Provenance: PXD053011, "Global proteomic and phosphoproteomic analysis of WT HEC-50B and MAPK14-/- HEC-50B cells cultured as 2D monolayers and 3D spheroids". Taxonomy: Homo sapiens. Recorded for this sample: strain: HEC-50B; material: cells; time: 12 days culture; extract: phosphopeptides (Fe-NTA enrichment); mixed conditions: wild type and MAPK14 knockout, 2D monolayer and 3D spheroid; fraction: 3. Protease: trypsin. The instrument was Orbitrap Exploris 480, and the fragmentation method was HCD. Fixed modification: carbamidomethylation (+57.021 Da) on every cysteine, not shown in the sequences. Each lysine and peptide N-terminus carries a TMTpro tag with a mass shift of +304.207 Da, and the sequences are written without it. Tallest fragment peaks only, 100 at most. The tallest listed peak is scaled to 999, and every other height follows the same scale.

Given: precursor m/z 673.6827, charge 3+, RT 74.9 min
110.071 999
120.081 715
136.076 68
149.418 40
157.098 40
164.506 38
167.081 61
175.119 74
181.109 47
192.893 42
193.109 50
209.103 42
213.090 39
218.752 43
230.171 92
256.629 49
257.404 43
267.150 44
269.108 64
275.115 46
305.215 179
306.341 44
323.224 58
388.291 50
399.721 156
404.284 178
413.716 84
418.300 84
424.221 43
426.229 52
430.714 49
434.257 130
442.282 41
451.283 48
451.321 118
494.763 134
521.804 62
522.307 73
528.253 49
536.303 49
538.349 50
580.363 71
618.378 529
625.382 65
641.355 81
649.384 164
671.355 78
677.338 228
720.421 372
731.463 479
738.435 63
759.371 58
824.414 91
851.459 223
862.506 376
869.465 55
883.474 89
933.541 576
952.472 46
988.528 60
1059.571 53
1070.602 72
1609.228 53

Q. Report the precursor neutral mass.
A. 2018.026 Da, obtained as 3 × (m/z − 1.00728).

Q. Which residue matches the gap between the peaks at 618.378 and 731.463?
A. Observed difference: 113.085. Matching residue: leucine or isoleucine (L/I). Residue mass: 113.084.

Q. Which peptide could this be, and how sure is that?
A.
- VVDLMAHMAS[+79.9663]KE (firm)

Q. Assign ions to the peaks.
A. y2 580.36, b1 404.28, b3 618.38, b4 731.46, b5 862.51, b6 933.54, b7 1070.60, y3-98 649.38, y4-98 720.42, y5-98 851.46, y6-98 988.53, y6-98^2 494.76, b10-98^2 671.36, int AH-28 181.11, int AH 209.10, int HM 269.11, imm(H) 110.07, intact tag 305.22

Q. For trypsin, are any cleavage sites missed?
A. 1, on the C-terminal side of K11.

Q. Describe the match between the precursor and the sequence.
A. Theoretical m/z 673.6815; mass error +1.8 ppm.